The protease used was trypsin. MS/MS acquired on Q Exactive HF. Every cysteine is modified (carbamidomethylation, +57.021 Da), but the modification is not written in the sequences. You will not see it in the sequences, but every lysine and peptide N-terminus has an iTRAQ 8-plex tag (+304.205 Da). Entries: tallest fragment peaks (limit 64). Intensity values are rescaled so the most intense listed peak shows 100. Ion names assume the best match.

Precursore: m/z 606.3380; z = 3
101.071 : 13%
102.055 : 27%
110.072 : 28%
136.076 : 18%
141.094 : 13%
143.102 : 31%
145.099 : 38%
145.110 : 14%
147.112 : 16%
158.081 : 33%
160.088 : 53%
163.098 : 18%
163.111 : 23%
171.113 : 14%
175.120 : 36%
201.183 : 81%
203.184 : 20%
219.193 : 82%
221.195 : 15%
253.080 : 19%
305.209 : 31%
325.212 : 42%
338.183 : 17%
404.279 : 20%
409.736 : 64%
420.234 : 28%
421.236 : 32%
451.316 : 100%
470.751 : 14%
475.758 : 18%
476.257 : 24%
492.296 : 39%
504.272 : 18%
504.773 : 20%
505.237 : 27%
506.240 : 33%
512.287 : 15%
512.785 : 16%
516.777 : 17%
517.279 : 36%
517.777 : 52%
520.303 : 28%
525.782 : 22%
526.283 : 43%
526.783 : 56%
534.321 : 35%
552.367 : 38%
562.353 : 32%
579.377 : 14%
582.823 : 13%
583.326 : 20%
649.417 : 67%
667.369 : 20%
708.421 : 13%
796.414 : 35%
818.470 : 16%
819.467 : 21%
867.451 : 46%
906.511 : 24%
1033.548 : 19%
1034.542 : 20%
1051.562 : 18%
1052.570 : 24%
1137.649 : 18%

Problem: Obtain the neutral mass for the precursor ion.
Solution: In daltons, 1815.992, from (m/z − 1.00728) × 3.

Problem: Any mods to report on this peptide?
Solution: No.

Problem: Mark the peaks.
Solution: y1 at 451.32; y2 at 579.38; y3 at 708.42; b2 at 520.30; b3 at 667.37; b4 at 796.41; b5 at 867.45; y2-NH3 at 562.35; imm Q at 101.07; imm E at 102.06

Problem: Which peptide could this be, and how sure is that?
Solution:
  TNFEALEEQK | 0.99

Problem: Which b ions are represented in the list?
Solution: b2, b3, b4 and b5.

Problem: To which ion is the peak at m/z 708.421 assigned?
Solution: m/z 708.421 is y3: the last 3 residues (EQK), charge 1+.

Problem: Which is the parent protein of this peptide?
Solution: Putative 28 kDa heat-and acid-stable phosphoprotein-like (C7M84_008899, A0A423T8A9), residues 14 to 23.